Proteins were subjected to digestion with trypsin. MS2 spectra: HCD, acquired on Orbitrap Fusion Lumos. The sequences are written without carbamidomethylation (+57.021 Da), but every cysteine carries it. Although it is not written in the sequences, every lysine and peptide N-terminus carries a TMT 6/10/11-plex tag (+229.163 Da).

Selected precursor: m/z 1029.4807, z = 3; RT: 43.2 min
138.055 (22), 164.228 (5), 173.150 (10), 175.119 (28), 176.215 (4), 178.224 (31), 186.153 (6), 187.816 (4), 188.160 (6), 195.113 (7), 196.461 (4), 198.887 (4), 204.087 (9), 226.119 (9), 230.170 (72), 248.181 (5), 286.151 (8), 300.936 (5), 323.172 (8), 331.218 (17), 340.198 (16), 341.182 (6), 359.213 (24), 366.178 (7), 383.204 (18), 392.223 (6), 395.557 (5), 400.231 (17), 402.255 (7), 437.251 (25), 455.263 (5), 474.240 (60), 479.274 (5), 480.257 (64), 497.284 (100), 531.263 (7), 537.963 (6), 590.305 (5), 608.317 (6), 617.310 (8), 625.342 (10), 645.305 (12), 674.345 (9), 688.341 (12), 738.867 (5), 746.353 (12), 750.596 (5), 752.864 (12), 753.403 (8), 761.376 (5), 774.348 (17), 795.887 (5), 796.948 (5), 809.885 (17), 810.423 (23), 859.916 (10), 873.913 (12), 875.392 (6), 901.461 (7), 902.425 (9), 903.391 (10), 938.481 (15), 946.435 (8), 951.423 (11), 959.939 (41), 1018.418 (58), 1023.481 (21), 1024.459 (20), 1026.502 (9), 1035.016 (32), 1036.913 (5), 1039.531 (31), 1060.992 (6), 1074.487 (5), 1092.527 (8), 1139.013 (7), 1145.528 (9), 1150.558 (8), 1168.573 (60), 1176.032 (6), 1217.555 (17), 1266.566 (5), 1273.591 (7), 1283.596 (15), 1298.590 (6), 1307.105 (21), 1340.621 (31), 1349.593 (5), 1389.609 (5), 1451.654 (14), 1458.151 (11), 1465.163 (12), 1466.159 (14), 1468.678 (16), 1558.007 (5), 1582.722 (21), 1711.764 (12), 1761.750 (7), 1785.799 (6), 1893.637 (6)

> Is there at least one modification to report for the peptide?
No, there is none to report.

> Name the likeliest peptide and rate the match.
EDGNEEDKENQGDETQGQQPPQR [confident, 99%]

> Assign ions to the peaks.
ion	m/z
y1	175.119
PP internal	195.113
QP internal	226.119
whole tag	230.170
y2-NH3	286.151
QPP internal	323.172
a1	331.218
b1	359.213
y3-NH3	383.204
y3	400.231
b2	474.240
y4-H2O	479.274
y4-NH3	480.257
y4	497.284
b3	531.263
y5-NH3	608.317
a4	617.310
y5	625.342
b4	645.305
b8++	688.341
a5	746.353
b9++	752.864
y6	753.403
b5	774.348
b10++	809.885
y7	810.423
b11++	873.913
a6	875.392
b12++	902.425
b6	903.391
y8	938.481
b13-NH3++	951.423
b13++	959.939
b7	1018.418
precursor-H2O+++	1023.481
b14++	1024.459
y16-NH3++	1026.502
y16++	1035.016
y9	1039.531
y17++	1092.527
b16++	1139.013
y10-H2O	1150.558
y10	1168.573
y11-NH3	1266.566
y11	1283.596
y21-NH3++	1298.590
y21++	1307.105
y12	1340.621
y13-NH3	1451.654
y13	1468.678
y14	1582.722
y15	1711.764